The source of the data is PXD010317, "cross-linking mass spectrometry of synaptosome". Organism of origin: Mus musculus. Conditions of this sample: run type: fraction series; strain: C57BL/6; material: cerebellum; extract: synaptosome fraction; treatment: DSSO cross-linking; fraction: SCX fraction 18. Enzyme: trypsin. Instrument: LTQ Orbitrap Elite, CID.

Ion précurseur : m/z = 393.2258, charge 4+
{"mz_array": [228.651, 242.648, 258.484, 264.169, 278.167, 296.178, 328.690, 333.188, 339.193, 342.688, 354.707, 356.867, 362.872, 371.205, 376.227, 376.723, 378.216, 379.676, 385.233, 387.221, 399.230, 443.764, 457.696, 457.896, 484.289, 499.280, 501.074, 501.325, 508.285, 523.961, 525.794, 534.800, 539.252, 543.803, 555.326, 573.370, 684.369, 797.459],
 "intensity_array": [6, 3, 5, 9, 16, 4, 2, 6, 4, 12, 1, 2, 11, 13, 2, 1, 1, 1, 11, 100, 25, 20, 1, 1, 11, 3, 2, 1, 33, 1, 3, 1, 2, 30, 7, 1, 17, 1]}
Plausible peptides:
1. DRVLAELPQC[+57.0215]LKK [probable]
Modifications: carbamidomethylation on C10
Chemical formula: C68H120N20O20S
Calculated monoisotopic mass: 1568.8708 Da
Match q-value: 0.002
Precursor neutral mass: 1568.874 Da
Peak annotations:
387.221: y6 2+
508.285: y8 2+
543.803: y9 2+
399.230: b7 2+
443.764: y7 2+
684.369: b6
278.167: b5 2+
371.205: b3
342.688: b6 2+
484.289: b4
362.872: y9 3+
555.326: b5
258.484: y6 3+
339.193: y8 3+
296.178: y7 3+
499.280: y8-H2O 2+
242.648: b4 2+
534.800: y9-H2O 2+
797.459: b7